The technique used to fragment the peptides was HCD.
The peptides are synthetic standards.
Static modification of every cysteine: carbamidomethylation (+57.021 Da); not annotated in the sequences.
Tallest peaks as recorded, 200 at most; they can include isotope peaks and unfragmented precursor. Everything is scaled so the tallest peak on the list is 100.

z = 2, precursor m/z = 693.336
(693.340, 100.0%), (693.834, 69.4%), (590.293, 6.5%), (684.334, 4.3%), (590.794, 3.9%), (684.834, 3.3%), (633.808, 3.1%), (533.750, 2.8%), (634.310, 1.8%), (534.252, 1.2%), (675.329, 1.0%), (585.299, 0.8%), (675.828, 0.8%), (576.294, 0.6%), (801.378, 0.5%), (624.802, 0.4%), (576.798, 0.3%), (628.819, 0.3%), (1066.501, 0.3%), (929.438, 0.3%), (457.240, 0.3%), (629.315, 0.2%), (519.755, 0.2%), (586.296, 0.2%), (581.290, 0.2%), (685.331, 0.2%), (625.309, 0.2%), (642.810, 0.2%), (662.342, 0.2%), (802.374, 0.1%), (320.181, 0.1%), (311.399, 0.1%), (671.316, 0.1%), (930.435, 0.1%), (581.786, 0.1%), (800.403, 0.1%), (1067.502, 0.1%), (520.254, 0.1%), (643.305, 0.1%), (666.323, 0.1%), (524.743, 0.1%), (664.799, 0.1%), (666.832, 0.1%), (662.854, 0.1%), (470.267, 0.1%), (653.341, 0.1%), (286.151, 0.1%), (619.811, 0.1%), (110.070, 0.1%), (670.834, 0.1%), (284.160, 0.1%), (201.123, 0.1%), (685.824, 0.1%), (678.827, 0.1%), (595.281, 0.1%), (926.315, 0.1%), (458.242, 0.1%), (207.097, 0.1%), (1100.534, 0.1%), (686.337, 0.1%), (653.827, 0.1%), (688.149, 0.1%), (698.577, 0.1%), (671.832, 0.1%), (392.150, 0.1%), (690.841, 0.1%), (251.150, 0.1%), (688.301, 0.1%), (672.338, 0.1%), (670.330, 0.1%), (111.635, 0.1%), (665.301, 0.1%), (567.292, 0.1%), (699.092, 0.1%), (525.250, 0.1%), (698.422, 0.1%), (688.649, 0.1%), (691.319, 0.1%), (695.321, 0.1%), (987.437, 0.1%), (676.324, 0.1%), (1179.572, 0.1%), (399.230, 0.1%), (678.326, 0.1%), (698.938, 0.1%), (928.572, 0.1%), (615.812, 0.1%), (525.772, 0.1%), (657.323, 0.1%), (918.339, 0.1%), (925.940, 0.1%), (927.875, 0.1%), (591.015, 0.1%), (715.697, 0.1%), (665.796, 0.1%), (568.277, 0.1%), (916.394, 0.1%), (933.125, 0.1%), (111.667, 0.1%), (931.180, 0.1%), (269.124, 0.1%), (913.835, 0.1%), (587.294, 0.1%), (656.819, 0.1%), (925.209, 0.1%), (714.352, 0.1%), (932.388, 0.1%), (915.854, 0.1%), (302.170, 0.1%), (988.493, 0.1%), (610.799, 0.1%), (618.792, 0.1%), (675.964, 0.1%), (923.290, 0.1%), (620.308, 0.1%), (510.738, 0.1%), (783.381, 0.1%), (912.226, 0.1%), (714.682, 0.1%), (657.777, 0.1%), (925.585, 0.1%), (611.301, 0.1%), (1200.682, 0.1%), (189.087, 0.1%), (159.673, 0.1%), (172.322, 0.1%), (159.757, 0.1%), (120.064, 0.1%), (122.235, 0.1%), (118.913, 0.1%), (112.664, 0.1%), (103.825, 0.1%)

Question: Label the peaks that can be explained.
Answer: immonium H 110.070; y1 120.064; y2-H2O 189.087; int(IS) 201.123; y2 207.097; int(HI) 251.150; b2-NH3 269.124; b2 286.151; y3-H2O 302.170; y3 320.181; b3 399.230; y4 457.240; y4 M+1 458.242; b4 470.267; b9-H2O^2+ 524.743; b9^2+ 533.750; b9^2+ M+1 534.252; b5-H2O 567.292; b5-NH3 568.277; b10-H2O^2+ 581.290; b10-H2O^2+ M+1 581.786; b5 585.299; y5 586.296; y5 M+1 587.294; b10^2+ 590.293; b10^2+ M+1 590.794; y11-H2O^2+ 619.811; y11-H2O^2+ M+1 620.308; b11-H2O^2+ 624.802; b11-H2O^2+ M+1 625.309; y11^2+ 628.819; y11^2+ M+1 629.315; b11^2+ 633.808; b11^2+ M+1 634.310; parent-H2O^2+ 684.334; parent-H2O^2+ M+1 684.834; parent-H2O^2+ M+2 685.331; parent^2+ 693.340; y6 714.352; b7 800.403; y7 801.378; y7 M+1 802.374; y8 916.394; b8 929.438; b8 M+1 930.435; y9 987.437; b9 1066.501; b9 M+1 1067.502; y10 1100.534; b10 1179.572

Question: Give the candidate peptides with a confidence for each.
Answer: ERIADSQEHIST
Confidence: very strong
Also possible: none

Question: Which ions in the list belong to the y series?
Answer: y1, y2, y3, y4, y5, y6, y7, y8, y9, y10 and y11.

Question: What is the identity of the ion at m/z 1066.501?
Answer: The peak at m/z 1066.501 is the ion b9, which here means the first 9 residues (ERIADSQEH), charge 1+.

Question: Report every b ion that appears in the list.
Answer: b2, b3, b4, b5, b7, b8, b9, b10 and b11.